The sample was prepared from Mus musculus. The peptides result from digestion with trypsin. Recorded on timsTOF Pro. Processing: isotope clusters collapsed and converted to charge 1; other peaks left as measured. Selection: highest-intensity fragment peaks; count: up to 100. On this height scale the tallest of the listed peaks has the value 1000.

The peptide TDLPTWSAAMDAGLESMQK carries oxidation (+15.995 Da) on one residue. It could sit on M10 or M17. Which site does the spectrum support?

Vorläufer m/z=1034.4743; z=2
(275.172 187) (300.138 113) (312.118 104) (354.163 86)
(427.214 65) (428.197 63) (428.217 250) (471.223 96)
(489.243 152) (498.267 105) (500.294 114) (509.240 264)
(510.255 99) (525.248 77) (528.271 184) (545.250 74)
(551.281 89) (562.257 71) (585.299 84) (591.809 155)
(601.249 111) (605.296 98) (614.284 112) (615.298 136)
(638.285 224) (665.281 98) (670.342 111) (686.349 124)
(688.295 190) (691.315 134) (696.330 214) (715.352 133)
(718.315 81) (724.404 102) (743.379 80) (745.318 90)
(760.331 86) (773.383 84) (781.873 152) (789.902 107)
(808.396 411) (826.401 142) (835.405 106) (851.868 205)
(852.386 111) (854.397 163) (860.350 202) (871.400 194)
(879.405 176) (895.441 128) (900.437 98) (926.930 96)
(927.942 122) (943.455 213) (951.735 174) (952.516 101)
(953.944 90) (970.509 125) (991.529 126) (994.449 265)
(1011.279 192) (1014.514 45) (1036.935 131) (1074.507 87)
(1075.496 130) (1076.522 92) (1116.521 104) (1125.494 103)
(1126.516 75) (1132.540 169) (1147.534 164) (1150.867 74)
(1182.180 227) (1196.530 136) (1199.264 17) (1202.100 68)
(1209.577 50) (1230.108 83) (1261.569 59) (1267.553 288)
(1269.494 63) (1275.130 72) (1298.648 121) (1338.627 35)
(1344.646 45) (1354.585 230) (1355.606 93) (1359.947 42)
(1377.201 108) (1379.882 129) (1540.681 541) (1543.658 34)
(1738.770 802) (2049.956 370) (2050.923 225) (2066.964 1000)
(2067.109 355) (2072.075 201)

M17 accounts for y4 at 509.240, y7 at 808.396 and y9 at 994.449, which M10 cannot do. The site of modification is M17; the peptide is TDLPTWSAAMDAGLESM[+15.9949]QK.

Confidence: confident
Assigned peaks: 275.172: y2; 509.240: y4; 638.285: y5; 808.396: y7; 994.449: y9; 1125.494: y10; 1196.530: y11; 1267.553: y12; 1354.585: y13; 1540.681: y14; 1738.770: y16; 427.214: b4; 528.271: b5; 943.455: b9; 1074.507: b10; 1132.540: y11-CH4SO; 510.255: b5-H2O; 696.330: b6-H2O; 854.397: b8-H2O